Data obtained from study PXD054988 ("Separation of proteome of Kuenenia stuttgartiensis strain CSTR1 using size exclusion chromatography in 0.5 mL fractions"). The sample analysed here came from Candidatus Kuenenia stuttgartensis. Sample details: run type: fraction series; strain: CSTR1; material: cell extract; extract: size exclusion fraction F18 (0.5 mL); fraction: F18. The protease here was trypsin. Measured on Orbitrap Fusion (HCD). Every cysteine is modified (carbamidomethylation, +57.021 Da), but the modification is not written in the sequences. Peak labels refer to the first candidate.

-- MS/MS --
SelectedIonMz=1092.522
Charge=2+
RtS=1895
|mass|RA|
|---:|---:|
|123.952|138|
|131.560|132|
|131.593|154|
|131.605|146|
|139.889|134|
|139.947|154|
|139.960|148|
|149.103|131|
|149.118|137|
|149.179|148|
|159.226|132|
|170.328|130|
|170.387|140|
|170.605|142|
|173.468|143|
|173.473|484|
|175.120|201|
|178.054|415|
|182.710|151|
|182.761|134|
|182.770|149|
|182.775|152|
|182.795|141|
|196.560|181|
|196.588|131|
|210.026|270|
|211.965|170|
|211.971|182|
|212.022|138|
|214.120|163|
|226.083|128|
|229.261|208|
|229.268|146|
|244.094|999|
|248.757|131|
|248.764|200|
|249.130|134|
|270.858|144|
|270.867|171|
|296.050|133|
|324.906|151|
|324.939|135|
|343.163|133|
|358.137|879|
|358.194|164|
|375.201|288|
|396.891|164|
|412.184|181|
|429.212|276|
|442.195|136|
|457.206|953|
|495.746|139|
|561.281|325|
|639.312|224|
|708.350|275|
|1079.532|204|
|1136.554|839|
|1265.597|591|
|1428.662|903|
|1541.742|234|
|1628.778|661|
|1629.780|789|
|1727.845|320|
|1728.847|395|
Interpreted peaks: y1 = 175.120; int. NV = 214.120; b2-H2O = 226.083; b2 = 244.094; int. ENV = 343.163; b3 = 358.137; y3 = 375.201; a4 = 429.212; b4 = 457.206; y4 = 561.281; y5 = 708.350; y9 = 1079.532; y10 = 1136.554; y11 = 1265.597; y12 = 1428.662; y13 = 1541.742; y14 = 1628.778; y14 isotope = 1629.780; y15 = 1727.845; y15 isotope = 1728.847
First choice: NENVVSLYEGGSNLFWAER (99%)
PTMs: none; Molecular formula: C97H142N26O32; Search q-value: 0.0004; Protein: Threonine synthase (KsCSTR_15440, Q1Q1K9); Position in protein: 82-100; Species: Kuenenia stuttgartiensis; Observed mass: 2183.029 Da; Order not fixed by the main ion series: N1-E2, G11-L14, A17-E18